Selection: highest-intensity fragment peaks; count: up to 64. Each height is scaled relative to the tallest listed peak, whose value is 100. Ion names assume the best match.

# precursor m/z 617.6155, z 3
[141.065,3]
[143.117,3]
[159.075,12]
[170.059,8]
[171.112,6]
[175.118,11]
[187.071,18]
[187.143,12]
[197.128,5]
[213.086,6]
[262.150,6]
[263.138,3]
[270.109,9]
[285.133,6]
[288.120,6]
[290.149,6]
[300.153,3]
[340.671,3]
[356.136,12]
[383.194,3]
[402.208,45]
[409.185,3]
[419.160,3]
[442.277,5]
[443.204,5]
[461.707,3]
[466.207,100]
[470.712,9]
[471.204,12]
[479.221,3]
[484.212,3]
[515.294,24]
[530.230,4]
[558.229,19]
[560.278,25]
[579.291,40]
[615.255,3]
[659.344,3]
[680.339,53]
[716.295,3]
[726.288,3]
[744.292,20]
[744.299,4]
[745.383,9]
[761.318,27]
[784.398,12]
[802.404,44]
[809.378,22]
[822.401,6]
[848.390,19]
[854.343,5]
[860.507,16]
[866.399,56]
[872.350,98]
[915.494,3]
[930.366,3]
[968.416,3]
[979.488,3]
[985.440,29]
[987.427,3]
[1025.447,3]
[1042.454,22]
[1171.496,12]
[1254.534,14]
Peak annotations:
y1 +R	175.118
y2 +S	262.150
y3 +M(ox)	409.185
y4 +G	466.207
y5 +L	579.291
y5^2	290.149
y6 +T	680.339
y6^2	340.671
y7 +E	809.378
y8 +G	866.399
y9 +L	979.488
b2 +GE	187.071
b5 +FHS	558.229
b6 +G	615.255
b7 +E	744.292
b8 +Q	872.350
b9 +L	985.440
b10 +G	1042.454
b11 +E	1171.496
y4-CH4SO	402.208
y5-CH4SO	515.294
y7-CH4SO	745.383
y8-CH4SO	802.404
y8-H2O	848.390
b7-H2O	726.288
b8-H2O	854.343
b9-NH3	968.416
b9-H2O^2	484.212
b12-H2O	1254.534
a2	159.075
a5	530.230
a7	716.295
internal LG-CO	143.117
internal LG	171.112
internal GET-H2O	270.109
internal FH	285.133
internal GET	288.120
internal LGE	300.153
Possible peptides:
1. GEFHSGEQLGETLGM(ox)SR | almost certain, 99%
Mods: oxidation on M15; Formula: C76H119N23O29S; Error: -1.0 ppm; Bond coverage: 13 of 16; Protein match: Bifunctional ligase/repressor BirA (birA, P06709); Location: 17-33; Precursor neutral mass: 1849.825 Da; Peptide ends: one end was not made by the enzyme; Residues whose order the peaks leave open: G1-E2, F3-S5

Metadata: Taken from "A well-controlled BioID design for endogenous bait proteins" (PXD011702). Material from Homo sapiens was analysed. The digesting enzyme was trypsin. For these measurements the instrument was Q Exactive. Peaks come from MaxQuant's processed lists, in which most multiply charged fragments are given as 1+.